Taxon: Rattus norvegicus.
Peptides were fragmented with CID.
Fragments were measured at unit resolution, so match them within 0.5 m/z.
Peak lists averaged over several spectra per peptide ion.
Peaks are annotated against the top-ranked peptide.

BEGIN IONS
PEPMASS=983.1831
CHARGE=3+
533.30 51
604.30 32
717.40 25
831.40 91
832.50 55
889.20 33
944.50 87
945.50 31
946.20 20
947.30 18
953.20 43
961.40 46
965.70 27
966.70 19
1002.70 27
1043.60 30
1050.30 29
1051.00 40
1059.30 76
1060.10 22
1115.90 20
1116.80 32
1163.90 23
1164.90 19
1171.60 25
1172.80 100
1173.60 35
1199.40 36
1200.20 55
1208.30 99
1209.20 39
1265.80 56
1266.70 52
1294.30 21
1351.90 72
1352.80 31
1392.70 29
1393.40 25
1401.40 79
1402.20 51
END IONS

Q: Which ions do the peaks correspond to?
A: 533.30 (y5) | 604.30 (y6 +A) | 717.40 (y7 +L) | 831.40 (y8 +N) | 944.50 (y9 +L) | 1043.60 (y10 +V) | 1171.60 (y11 +Q) | 889.20 (b16^2) | 953.20 (b17^2 +Q) | 1002.70 (b18^2 +V) | 1059.30 (b19^2 +L) | 1115.90 (b20^2 +N) | 1172.80 (b21^2 +L) | 1208.30 (b22^2 +A) | 1265.80 (b23^2 +D) | 1294.30 (b24^2 +G) | 1351.90 (b25^2 +D) | 1401.40 (b26^2 +V) | 1050.30 (b19-H2O^2) | 1163.90 (b21-H2O^2) | 1392.70 (b26-NH3^2 or b26-H2O^2) | 945.50 (y9 iso1)

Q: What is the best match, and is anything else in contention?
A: INGMIHPQPASQEIFLQVLNLADGDVK
Confidence: very strong, 99%
Competing matches: -